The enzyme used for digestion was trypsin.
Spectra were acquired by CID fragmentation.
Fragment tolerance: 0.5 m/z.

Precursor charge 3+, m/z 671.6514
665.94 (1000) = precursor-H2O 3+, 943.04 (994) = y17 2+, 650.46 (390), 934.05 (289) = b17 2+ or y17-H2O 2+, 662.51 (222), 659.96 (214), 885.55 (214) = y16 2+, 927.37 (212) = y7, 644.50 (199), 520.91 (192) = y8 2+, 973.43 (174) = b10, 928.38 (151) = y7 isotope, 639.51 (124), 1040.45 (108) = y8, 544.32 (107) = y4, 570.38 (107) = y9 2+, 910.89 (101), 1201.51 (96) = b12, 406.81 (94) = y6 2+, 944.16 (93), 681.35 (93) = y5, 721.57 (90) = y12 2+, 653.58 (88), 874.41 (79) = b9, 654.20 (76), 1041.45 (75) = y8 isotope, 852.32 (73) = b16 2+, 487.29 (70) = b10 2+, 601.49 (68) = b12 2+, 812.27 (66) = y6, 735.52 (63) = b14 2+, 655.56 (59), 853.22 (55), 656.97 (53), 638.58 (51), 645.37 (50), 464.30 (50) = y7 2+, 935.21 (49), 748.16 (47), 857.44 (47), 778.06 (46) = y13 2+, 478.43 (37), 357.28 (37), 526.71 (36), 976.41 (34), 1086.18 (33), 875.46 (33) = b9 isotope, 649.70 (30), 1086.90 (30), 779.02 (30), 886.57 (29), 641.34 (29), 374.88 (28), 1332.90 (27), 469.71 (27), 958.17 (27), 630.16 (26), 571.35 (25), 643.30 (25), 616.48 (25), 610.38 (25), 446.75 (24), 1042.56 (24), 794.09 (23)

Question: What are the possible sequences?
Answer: KDGGTLTSNVIDMHSM[+15.9949]YK - confident

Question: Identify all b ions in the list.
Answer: b9, b10, b12, b14 and b16.

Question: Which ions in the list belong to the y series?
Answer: y4, y5, y6, y7, y8, y9, y12, y13, y16 and y17.

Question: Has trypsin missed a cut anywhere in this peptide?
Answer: 1, on the C-terminal side of K1.